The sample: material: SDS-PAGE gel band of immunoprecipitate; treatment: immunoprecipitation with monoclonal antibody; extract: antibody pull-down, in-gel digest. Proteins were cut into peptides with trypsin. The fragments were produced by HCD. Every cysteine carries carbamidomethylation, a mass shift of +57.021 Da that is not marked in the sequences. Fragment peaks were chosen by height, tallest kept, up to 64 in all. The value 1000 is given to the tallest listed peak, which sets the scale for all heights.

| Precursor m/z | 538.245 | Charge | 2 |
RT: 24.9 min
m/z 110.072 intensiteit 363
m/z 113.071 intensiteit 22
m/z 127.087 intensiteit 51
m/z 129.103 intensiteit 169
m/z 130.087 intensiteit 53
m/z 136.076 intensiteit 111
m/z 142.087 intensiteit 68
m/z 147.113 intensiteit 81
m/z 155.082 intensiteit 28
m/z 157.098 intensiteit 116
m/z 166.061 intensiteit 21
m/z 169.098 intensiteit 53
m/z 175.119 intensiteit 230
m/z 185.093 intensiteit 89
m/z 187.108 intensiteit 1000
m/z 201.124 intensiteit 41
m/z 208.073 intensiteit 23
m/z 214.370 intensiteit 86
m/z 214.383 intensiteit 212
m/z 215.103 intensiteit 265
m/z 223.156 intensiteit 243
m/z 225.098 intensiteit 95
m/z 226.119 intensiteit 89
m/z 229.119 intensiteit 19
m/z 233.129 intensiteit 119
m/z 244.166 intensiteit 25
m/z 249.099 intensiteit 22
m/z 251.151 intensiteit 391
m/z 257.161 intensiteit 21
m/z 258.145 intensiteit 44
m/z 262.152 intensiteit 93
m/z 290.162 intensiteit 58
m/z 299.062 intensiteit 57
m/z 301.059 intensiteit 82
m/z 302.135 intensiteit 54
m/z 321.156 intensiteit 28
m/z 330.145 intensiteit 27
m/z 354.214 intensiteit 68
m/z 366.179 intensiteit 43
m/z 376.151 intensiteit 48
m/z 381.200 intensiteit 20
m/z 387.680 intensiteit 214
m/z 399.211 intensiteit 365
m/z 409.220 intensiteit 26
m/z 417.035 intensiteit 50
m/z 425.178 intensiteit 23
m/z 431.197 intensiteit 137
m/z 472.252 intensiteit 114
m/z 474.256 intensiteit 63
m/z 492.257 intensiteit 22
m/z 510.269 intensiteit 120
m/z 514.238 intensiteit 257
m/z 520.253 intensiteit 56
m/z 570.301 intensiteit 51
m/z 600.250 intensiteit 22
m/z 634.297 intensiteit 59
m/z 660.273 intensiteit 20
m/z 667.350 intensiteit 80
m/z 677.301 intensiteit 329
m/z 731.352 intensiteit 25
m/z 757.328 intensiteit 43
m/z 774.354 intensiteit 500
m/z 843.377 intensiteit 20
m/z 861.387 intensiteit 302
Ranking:
#1 DVSPYDHSR (confidence 99%)
Mods: none
Elemental formula: C45H66N14O17
Calculated mass: 1074.4730 Da
Matched intensity: 62%
Neutral mass: 1074.475 Da
Order not fixed by the main ion series: D1-V2
Fragment annotation:
110.07	imm. H
136.08	imm. Y
157.10	internal-SP-CO
175.12	y1
185.09	internal-SP
187.11	a2
215.10	b2
225.10	internal-HS
262.15	y2
302.14	b3
330.15	y5-H2O++
376.15	internal-PYD
381.20	y3-H2O
387.68	y6++
399.21	y3
431.20	y7++
514.24	y4
660.27	y5-NH3
677.30	y5
757.33	y6-NH3
774.35	y6
843.38	y7-H2O
861.39	y7